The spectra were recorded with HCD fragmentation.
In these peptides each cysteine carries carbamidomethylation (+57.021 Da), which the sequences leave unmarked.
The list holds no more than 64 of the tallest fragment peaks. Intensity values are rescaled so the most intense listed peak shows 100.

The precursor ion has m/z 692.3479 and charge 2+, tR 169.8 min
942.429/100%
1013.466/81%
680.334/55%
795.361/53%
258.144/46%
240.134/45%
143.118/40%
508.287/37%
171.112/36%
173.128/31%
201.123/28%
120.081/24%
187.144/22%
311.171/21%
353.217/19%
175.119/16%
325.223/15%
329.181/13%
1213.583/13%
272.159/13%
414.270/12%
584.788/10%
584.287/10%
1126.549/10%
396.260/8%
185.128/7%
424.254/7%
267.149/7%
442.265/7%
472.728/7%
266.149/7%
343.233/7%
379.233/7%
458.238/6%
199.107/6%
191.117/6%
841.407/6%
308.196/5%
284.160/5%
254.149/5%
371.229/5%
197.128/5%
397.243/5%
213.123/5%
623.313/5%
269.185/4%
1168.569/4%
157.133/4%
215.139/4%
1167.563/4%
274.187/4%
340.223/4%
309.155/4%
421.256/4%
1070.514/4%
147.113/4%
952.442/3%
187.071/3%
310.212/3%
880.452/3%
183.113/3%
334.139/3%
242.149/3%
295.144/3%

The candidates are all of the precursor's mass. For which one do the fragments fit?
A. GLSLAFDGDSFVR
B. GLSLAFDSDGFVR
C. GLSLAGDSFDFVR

A fits best. The b and y ion matches total 15 for A, 13 for B and 11 for C.

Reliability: 99%
Fragment ions:
175.12,y1
274.19,y2
421.26,y3
508.29,y4
623.31,y5
680.33,y6
795.36,y7
942.43,y8
1013.47,y9
1126.55,y10
1213.58,y11
171.11,b2
258.14,b3
371.23,b4
442.27,b5
240.13,b3-H2O
353.22,b4-H2O
424.25,b5-H2O
143.12,a2
343.23,a4
414.27,a5
157.13,internal LA-CO
173.13,internal LS-CO
183.11,internal LS-H2O
185.13,internal LA
201.12,internal LS
254.15,internal SLA-H2O
272.16,internal SLA
334.14,internal AFD
120.08,immonium F